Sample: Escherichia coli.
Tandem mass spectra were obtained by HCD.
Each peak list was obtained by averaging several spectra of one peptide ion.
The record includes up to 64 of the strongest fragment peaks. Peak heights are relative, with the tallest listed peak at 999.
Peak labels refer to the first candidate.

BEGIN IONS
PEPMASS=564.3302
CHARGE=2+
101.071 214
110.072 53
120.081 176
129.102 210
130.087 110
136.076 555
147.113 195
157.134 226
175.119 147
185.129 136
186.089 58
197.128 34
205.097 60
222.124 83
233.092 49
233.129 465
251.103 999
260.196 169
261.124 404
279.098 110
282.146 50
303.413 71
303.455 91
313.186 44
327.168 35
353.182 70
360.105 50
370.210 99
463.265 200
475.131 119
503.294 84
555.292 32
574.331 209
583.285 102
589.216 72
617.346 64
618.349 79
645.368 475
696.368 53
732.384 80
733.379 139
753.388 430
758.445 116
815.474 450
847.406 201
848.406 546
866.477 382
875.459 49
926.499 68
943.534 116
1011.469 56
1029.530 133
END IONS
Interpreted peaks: 175.119 (y1), 503.294 (y4), 574.331 (y5), 645.368 (y6), 815.474 (y8), 943.534 (y9), 185.129 (b2), 313.186 (b3), 370.210 (b4), 926.499 (y9-NH3), 463.265 (y9-H2O^2), 353.182 (b4-NH3), 157.134 (a2), 101.071 (immonium Q)
Candidates: {"ALQGIAATLNR": "99%"}
Modified residues: none
Theoretical neutral mass: 1126.6459 Da
Bonds covered: 7 of 10